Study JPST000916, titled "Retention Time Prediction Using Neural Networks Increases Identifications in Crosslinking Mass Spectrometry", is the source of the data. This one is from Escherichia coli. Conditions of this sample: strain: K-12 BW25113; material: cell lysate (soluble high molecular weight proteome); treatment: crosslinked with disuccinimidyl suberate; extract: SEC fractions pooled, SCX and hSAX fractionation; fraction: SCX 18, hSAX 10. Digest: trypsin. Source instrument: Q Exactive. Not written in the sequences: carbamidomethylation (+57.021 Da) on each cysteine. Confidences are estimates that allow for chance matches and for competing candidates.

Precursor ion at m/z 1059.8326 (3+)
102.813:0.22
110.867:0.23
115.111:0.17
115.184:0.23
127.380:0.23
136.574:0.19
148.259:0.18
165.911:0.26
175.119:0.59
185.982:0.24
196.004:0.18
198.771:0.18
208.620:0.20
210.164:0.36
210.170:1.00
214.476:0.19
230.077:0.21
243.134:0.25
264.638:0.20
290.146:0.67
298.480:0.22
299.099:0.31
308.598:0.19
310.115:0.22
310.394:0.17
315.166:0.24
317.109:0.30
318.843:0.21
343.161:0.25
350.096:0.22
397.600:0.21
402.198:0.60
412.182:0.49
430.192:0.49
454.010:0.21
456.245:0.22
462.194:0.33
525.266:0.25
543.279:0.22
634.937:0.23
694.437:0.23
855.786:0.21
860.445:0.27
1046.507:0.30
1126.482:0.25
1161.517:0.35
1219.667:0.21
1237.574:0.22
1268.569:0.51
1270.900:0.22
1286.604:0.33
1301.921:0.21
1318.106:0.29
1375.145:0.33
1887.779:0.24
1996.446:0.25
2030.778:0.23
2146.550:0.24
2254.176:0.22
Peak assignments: 175.119 = y1; 290.146 = y2; 462.194 = y4; 860.445 = y8; 1046.507 = y10; 1268.569 = y24²⁺; 1318.106 = y25²⁺; 317.109 = b4; 430.192 = b5; 543.279 = b6; 136.574 = y2-H2O²⁺; 299.099 = b4-H2O; 412.182 = b5-H2O; 525.266 = b6-H2O; 402.198 = a5; 230.077 = internal DGG; 343.161 = internal DGGL
Top hit: SDGGLLVTLAEM(ox)AFAGHCGIDADIATLGDDR (fairly high, 90%)
PTMs: oxidation on M12; Precursor error: +0.2 ppm; Backbone bonds with an ion: 9 of 30; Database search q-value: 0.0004; Source protein: Phosphoribosylformylglycinamidine synthase (purL, Q8XA46); Protein positions: 886-916; Organism: Escherichia coli; Measured neutral mass: 3176.476 Da; Order taken from the database: S1-G4, T8-D21, A22-D23, I24-L27, G28-D29